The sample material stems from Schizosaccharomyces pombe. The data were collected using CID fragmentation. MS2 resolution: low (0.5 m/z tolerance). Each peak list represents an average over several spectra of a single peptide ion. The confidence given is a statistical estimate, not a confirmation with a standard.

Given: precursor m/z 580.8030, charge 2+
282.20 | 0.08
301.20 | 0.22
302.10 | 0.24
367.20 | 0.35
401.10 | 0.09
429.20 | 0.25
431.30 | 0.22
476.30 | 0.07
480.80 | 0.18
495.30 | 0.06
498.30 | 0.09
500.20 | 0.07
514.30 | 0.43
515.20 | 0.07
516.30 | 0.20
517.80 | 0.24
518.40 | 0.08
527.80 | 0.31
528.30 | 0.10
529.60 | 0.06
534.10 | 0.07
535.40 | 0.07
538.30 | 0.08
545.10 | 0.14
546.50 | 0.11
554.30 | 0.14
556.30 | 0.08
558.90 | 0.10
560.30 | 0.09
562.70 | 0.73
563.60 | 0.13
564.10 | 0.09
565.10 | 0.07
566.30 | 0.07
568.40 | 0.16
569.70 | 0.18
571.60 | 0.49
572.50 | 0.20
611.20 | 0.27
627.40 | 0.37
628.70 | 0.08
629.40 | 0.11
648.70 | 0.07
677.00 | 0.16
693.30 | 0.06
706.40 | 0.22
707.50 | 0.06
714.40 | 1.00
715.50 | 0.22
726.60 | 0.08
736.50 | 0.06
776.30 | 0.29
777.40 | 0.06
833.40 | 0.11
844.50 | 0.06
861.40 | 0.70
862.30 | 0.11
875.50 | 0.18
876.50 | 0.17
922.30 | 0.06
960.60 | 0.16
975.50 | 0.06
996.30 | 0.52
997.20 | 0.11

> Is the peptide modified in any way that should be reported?
No.

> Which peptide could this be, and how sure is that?
- EAVFSLFGYK (prob. 99%)

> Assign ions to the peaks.
ion	m/z
y3	367.20
y4	514.30
y5	627.40
y6	714.40
y7	861.40
y7++	431.30
y8	960.60
y8++	480.80
y7-NH3	844.50
b3-H2O	282.20
b4-H2O	429.20
b6-H2O	629.40
b8-H2O	833.40
b5-H2O or y9++	516.30
p-H2O++	571.60
y4 isotope	515.20
y6 isotope	715.50
y7 isotope	862.30

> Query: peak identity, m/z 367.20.
That's y3 at m/z 367.20, in other words the last 3 residues (GYK), charge 1+.

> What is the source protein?
Spindle assembly checkpoint component mad1 (mad1, P87169), residues 607 to 616.

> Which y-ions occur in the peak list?
y3, y4, y5, y6, y7 and y8.